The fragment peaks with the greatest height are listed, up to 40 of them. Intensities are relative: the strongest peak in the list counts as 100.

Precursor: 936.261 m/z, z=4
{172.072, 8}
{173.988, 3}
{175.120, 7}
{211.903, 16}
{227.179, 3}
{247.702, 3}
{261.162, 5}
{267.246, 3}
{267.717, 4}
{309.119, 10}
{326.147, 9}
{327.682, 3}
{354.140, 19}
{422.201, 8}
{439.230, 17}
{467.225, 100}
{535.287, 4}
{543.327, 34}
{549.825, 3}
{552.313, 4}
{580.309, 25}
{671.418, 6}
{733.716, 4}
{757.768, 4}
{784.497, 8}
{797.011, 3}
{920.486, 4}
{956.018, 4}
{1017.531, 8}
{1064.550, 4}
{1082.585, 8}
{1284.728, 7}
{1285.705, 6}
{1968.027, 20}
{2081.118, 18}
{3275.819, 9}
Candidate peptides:
#1 (pyro)-QAGNIILFIDELHTLIGAGGAEGAIDASNILKPSLAR (prob. 90%)
Bonds covered: 14 of 36
Protein: Negative regulator of genetic competence ClpC/MecB (clpC, P37571)
Protein positions: 270-306
Stretches of unproven order: Q1-N4, L7-L15, G19-A21, E22-I25, D26-A27, S28-I30, P33-A36
Annotation: b5 = 467.225; y5 = 543.327; b6 = 580.309; y21 = 1968.027; b4 = 354.140; y22 = 2081.118; a5 = 439.230; a4 = 326.147; y32 = 3275.819; y7 = 784.497; int(GN) = 172.072; y1 = 175.120; y12 = 1284.728; y6 = 671.418; int(LF) = 261.162; y20²⁺ = 956.018; y16³⁺ = 552.313; y19²⁺ = 920.486; y10²⁺ = 549.825

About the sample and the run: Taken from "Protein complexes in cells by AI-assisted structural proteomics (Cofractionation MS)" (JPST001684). The sample analysed here came from Bacillus subtilis subsp. subtilis str. 168. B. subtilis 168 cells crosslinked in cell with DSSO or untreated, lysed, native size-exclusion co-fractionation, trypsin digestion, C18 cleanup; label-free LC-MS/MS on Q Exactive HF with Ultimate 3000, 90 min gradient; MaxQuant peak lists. Conditions of this sample: strain: 168. The protease here was trypsin.